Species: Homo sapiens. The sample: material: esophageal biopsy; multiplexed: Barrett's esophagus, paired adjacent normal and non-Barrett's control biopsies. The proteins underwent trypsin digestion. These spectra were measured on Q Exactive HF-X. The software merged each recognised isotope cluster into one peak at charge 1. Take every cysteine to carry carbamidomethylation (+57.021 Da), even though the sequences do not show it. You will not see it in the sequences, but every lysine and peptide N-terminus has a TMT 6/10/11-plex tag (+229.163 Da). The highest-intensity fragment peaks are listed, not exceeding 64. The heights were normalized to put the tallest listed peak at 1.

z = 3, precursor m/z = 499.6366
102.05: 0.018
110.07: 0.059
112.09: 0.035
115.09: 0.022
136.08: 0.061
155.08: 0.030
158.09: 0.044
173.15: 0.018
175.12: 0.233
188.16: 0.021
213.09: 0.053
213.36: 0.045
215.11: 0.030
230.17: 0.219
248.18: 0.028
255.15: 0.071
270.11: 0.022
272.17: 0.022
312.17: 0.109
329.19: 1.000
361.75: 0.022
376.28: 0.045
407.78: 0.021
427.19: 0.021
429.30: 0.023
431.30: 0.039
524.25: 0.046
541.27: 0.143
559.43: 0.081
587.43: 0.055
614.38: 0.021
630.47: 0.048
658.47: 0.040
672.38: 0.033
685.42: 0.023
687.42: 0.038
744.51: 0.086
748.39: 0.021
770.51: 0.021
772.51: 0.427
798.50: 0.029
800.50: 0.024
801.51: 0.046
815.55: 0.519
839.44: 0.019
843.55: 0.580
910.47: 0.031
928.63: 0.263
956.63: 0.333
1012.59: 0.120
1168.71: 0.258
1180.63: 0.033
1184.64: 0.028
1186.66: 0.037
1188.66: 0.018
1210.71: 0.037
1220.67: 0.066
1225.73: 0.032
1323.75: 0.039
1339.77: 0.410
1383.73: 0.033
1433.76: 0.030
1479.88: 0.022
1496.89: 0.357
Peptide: KANAIPDGPR (confidence 0.99)
PTMs: only the fixed ones; Elemental formula: C60[13C]8H115N17[15N]2O18; Calculated mass: 1495.8877 Da; Mass error: +0.2 ppm; Cleavages seen: 8 of 9; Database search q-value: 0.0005; Protein match: Tyrosine--tRNA ligase, mitochondrial (YARS2, Q9Y2Z4); Location: 415-424; Protein's organism: Homo sapiens; Observed mass: 1495.888 Da
Ions assigned: 329.19 -> y_3, 843.55 -> b_4, 815.55 -> a_4, 772.51 -> b_3, 1496.89 -> prec, 956.63 -> b_5, 928.63 -> a_5, 1168.71 -> b_7, 175.12 -> y_1, 230.17 -> tag ion, 541.27 -> y_5, 312.17 -> y_3-17, 744.51 -> a_3, 559.43 -> a_1, 255.15 -> y_2-17, 587.43 -> b_1, 213.09 -> PD internal, 630.47 -> a_2, 524.25 -> y_5-17, 158.09 -> y_1-17, 658.47 -> b_2, 112.09 -> Imm-R-17, 1225.73 -> b_8, 910.47 -> y_9, 155.08 -> GP internal, 270.11 -> PDG internal, 272.17 -> y_2, 427.19 -> y_4-17, 839.44 -> y_8